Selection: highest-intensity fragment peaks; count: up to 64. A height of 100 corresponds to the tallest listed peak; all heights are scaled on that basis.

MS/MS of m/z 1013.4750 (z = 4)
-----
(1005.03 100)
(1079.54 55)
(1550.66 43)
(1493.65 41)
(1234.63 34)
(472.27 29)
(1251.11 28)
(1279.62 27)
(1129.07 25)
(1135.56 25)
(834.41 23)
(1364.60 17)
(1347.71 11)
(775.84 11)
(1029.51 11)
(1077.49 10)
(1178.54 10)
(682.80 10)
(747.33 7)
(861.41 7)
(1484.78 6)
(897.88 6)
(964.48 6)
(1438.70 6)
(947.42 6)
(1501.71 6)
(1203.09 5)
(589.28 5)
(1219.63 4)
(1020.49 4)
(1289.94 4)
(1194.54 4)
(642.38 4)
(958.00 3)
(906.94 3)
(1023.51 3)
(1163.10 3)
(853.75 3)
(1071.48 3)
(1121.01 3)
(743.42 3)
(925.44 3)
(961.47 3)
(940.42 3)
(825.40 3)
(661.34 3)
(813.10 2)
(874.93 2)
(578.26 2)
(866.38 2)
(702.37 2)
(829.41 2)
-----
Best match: GKEMSKAESETGEEGPM(ox)VTESDIQHIVSSW(diox)TGIPVEK
Assignment confidence: 0.25
Alternative assignments: GKEMSKAESETGEEGP(ox)MVTESDIQHIVSSW(diox)TGIPVEK 0.15
Too few site-determining ions to place the modification firmly.
Measured neutral mass: 4049.871 Da
Assignments for the first candidate: y4+ at 472.27; y6+ at 642.38; b6+ at 661.34; b13++ at 682.80; y7+ at 743.42; b14++ at 747.33; b15++ at 775.84; y22+++ at 834.41; b8+ at 861.41; b17++ at 897.88; b18++ at 947.42; y17++ at 964.48; y18-NH3++ at 1020.49; b10+ at 1077.49; y19++ at 1079.54; y20++ at 1129.07; y10+ at 1135.56; b11+ at 1178.54; y11+ at 1234.63; y22++ at 1251.11; y23++ at 1279.62; y12+ at 1347.71; b13+ at 1364.60; y13+ at 1484.78; b14+ at 1493.65; b15+ at 1550.66

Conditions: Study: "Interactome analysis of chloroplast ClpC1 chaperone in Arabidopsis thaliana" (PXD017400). The sample was obtained from Arabidopsis thaliana. Recorded for this sample: material: rosette leaf, StrepTactin affinity eluate. Digestion enzyme: trypsin. Data acquired on Q Exactive.